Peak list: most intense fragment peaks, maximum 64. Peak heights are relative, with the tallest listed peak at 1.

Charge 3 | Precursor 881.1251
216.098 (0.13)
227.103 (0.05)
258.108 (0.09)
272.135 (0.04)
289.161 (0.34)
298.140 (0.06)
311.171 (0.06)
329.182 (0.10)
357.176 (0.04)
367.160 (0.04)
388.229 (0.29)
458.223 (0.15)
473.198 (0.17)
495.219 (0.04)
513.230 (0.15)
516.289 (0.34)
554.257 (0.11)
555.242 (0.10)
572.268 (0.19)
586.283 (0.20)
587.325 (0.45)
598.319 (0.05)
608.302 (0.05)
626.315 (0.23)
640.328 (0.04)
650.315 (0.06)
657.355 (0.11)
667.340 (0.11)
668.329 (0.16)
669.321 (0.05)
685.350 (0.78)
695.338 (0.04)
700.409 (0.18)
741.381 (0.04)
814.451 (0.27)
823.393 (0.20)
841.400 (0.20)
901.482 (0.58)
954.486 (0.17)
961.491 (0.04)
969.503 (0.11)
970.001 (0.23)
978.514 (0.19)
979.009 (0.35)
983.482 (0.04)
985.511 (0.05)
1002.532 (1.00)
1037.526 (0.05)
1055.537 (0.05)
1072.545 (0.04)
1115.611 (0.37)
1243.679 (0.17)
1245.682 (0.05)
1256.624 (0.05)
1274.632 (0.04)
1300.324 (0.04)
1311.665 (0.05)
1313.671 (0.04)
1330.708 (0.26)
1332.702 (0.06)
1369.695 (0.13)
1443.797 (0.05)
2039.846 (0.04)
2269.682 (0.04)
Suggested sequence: ISQEQVPEASQLSQLTSNLAQVNR at M+1
Certainty: 90%
Formula: C110H186N34O41
Calculated monoisotopic mass: 2639.3515 Da
Protein: Zinc finger and BTB domain-containing protein 2 (ZBTB2, Q8N680)
Precursor neutral mass: 2640.353 Da (M+1 peak)
Stretches of unproven order: I1-Q3, P7-Q11, N23-R24
Marked peaks: y(9) (1002.532), b(6) (685.350), y(8) (901.482), y(5) (587.325), y(10) (1115.611), y(18) 2+ isotope (979.009), y(2) (289.161), y(4) (516.289), y(3) (388.229), y(7) (814.451), y(12) (1330.708), y(18)-NH3 2+ (970.001), int PEASQL (626.315), b(5) (586.283), y(18) 2+ (978.514), y(6) (700.409), y(11) (1243.679), int SQEQ (473.198), b(6)-NH3 (668.329), b(4) (458.223), int PEASQ (513.230), int SQ (216.098), y(18)-H2O 2+ (969.503), b(6)-H2O (667.340), a(6) (657.355), b(3) (329.182), int QE (258.108), b(3)-H2O (311.171), int PEA (298.140), y(13) (1443.797), y(9)-NH3 (985.511), int PE (227.103), y(12)-NH3 (1313.671), int EQV (357.176), y(2)-NH3 (272.135)

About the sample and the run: Species of origin: Homo sapiens. Sample details: strain: A549; material: cells; treatment: TNF-alpha; extract: FLAG-TNF receptor complex pull-down, in-gel digestion; method: SILAC labelling; fraction: 4. Protease: trypsin. Fragmentation was carried out by HCD.